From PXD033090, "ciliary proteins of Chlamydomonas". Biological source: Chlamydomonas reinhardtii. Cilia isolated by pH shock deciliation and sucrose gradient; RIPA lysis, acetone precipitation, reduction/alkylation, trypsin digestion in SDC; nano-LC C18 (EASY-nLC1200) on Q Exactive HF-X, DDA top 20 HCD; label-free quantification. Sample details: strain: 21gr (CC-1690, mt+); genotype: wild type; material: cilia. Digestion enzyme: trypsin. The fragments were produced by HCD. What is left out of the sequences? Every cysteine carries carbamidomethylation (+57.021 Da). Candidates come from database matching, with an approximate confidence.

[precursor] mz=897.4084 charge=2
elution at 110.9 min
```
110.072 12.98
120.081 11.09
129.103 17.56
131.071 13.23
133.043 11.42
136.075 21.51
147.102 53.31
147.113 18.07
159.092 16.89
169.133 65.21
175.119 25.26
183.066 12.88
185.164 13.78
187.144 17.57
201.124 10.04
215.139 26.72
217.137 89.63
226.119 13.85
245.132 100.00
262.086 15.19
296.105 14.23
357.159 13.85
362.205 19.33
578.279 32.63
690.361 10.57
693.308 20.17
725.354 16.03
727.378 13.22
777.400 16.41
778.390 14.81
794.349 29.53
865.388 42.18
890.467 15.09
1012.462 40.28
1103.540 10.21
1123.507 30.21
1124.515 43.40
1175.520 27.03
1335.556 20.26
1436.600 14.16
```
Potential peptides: {"LMLTCYFATDTDNTK": "99%"}
Mods: only the fixed ones
Chemical formula: C77H120N18O27S2
Calculated monoisotopic mass: 1792.8012 Da
Backbone bonds with an ion: 11 of 14
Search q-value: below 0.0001
From protein: MIR domain-containing protein (CHLRE_16g665450v5, A0A2K3CTW4)
Taxon: Chlamydomonas reinhardtii
Order taken from the database: L1-M2, T11-D12, N13-T14
Explained peaks: 147.113 y1, 362.205 y3, 578.279 y5, 693.308 y6, 794.349 y7, 865.388 y8, 1012.462 y9, 1175.520 y10, 1335.556 y11, 1436.600 y12, 245.132 b2, 129.103 y1-H2O, 217.137 a2, 187.144 LT-CO internal, 215.139 LT internal, 262.086 TC internal, 120.081 immonium F, 133.043 immonium C(cam), 136.075 immonium Y